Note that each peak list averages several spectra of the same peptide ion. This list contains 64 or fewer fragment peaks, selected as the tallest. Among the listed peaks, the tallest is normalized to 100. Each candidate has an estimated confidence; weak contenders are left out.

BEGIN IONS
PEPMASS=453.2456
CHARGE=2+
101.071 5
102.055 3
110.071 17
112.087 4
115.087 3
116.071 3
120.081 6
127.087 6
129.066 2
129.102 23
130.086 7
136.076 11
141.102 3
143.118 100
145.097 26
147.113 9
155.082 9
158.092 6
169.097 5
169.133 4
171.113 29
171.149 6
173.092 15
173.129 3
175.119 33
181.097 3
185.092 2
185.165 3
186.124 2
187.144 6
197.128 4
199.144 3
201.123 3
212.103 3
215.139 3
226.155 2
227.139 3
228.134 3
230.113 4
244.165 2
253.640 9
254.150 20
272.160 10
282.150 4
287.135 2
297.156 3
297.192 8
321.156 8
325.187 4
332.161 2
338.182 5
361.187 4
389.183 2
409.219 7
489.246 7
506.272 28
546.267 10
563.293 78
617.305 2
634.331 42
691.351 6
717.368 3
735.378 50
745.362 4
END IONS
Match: GITAGPAYR
Confidence: 99%
Mods: none
Formula: C40H64N12O12
Monoisotopic mass: 904.4767 Da
Cleavages seen: 7 of 8
Order not shown by the fragments: G1-I2
Peak identities:
int. AG-CO: 101.071
Imm-R-NH3: 112.087
int. GP-CO: 127.087
int. AG: 129.066
Imm-Y: 136.076
int. PA-CO: 141.102
a2: 143.118
int. TA-CO: 145.097
int. GP: 155.082
y1-NH3: 158.092
int. PA: 169.097
b2: 171.113
int. TA: 173.092
y1: 175.119
int. IT-CO: 187.144
int. IT-H2O: 197.128
int. TAG-H2O: 212.103
int. IT: 215.139
int. TAG: 230.113
a3: 244.165
y4^2: 253.640
b3-H2O: 254.150
b3: 272.160
y5^2: 282.150
int. AGPA: 297.156
y2-NH3: 321.156
b4-H2O: 325.187
int. PAY: 332.161
y2: 338.182
int. GPAY: 389.183
y3: 409.219
y4-NH3: 489.246
y4: 506.272
y5-NH3: 546.267
y5: 563.293
y6-NH3: 617.305
y6: 634.331
y7-H2O: 717.368
y7: 735.378

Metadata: Organism of origin: Escherichia coli. Fragmented using HCD.